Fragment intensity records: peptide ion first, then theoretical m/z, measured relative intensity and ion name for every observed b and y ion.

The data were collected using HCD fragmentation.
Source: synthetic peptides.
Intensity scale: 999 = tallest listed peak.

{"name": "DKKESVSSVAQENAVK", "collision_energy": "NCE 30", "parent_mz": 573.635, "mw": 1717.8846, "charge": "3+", "moz": [147.113, 159.113, 244.129, 246.181, 317.218, 344.187, 344.685, 372.224, 380.203, 387.703, 429.738, 431.219, 431.261, 473.254, 480.753, 501.267, 516.272, 516.770, 560.304, 566.304, 580.301, 588.299, 644.823, 687.367, 688.362, 701.844, 737.363, 738.389, 759.400, 774.399, 786.897, 858.468, 861.431, 945.500, 960.500, 1031.537, 1032.532], "i": [120, 150, 30, 50, 30, 30, 70, 10, 130, 50, 40, 90, 60, 10, 120, 40, 60, 40, 270, 10, 30, 30, 20, 120, 480, 20, 30, 50, 999, 90, 10, 120, 160, 80, 70, 30, 70], "ion": ["y1", "y3 2+", "b2", "y2", "y3", "b6 2+", "y6 2+", "b3", "y7 2+", "b7 2+", "y8 2+", "b8 2+", "y4", "y9 2+", "b9 2+", "b4", "b10 2+", "y10 2+", "y5", "y11 2+", "b11 2+", "b5", "b12 2+", "b6", "y6", "b13 2+", "b14 2+", "y14 2+", "y7", "b7", "b15 2+", "y8", "b8", "y9", "b9", "b10", "y10"]}

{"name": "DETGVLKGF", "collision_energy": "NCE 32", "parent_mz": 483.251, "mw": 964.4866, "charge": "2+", "moz": [166.086, 223.108, 245.077, 282.181, 346.124, 351.203, 361.216, 403.146, 464.287, 502.214, 563.355, 620.377, 721.424, 800.415], "i": [240, 180, 999, 30, 90, 809, 40, 90, 569, 50, 140, 470, 400, 20], "ion": ["y1", "y2", "b2", "y5 2+", "b3", "y3", "y7 2+", "b4", "y4", "b5", "y5", "y6", "y7", "b8"]}

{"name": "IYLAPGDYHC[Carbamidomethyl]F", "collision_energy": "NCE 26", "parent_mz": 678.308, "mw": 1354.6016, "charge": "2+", "moz": [166.086, 277.155, 326.117, 390.239, 448.174, 461.276, 463.176, 483.692, 626.239, 741.266, 798.288, 895.340, 966.377, 1079.462, 1242.525], "i": [10, 719, 20, 440, 240, 110, 80, 40, 60, 10, 50, 999, 290, 230, 30], "ion": ["y1", "b2", "y2", "b3", "y7 2+", "b4", "y3", "y8 2+", "y4", "y5", "y6", "y7", "y8", "y9", "y10"]}

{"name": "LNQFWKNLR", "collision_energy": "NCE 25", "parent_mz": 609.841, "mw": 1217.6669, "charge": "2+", "moz": [175.119, 228.134, 288.203, 356.193, 402.246, 432.248, 496.277, 503.261, 530.341, 553.299, 689.341, 716.420, 817.436, 863.489, 931.478, 991.547, 1044.562, 1105.590], "i": [184, 289, 105, 408, 368, 39, 815, 210, 394, 999, 105, 749, 26, 683, 39, 381, 53, 39], "ion": ["y1", "b2", "y2", "b3", "y3", "y6 2+", "y7 2+", "b4", "y4", "y8 2+", "b5", "y5", "b6", "y6", "b7", "y7", "b8", "y8"]}

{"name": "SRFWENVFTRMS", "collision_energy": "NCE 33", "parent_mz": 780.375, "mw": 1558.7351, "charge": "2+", "moz": [244.140, 641.308, 662.333, 727.854, 736.859, 854.419, 919.442, 983.461, 1169.541, 1316.609], "i": [500, 500, 999, 749, 999, 749, 749, 500, 500, 749], "ion": ["b2", "y5", "b10 2+", "b11 2+", "y11 2+", "y7", "b7", "y8", "y9", "y10"]}